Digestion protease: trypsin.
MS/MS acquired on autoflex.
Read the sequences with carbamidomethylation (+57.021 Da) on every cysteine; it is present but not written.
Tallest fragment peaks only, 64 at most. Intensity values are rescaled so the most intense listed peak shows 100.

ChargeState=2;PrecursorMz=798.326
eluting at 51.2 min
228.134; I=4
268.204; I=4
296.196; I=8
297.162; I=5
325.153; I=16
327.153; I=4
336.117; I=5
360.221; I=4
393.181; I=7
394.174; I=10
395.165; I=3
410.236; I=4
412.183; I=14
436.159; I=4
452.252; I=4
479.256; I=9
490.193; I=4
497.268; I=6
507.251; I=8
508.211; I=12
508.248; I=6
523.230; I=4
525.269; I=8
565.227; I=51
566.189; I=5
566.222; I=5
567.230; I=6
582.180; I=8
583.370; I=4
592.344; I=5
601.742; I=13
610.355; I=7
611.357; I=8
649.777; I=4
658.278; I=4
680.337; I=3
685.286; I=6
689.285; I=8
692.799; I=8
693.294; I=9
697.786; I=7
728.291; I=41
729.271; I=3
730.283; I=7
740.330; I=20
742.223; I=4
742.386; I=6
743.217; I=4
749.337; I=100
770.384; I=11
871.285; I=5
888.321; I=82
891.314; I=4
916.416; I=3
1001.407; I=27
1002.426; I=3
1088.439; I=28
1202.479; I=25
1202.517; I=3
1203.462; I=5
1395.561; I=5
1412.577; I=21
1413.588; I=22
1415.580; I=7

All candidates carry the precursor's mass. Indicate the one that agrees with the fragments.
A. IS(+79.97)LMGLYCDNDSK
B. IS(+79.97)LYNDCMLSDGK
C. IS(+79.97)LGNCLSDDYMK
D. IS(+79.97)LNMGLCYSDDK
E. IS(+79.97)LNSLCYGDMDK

(E)

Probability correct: 99%
Assignments: 228.134 [int(LN)], 296.196 [b3-H3PO4], 336.117 [int(YGD)], 393.181 [y3], 394.174 [b3], 410.236 [b4-H3PO4], 436.159 [y7-NH3²⁺], 490.193 [y4-H2O], 497.268 [b5-H3PO4], 508.211 [b4], 565.227 [y5], 601.742 [y10²⁺], 610.355 [b6-H3PO4], 649.777 [y11-NH3²⁺], 658.278 [y11²⁺], 692.799 [y12-H3PO4²⁺], 693.294 [y12-H3PO4²⁺ isotope], 728.291 [y6], 749.337 [prec-H3PO4²⁺], 770.384 [b7-H3PO4], 871.285 [y7-NH3], 888.321 [y7], 1001.407 [y8], 1088.439 [b9], 1202.479 [y10], 1203.462 [b10]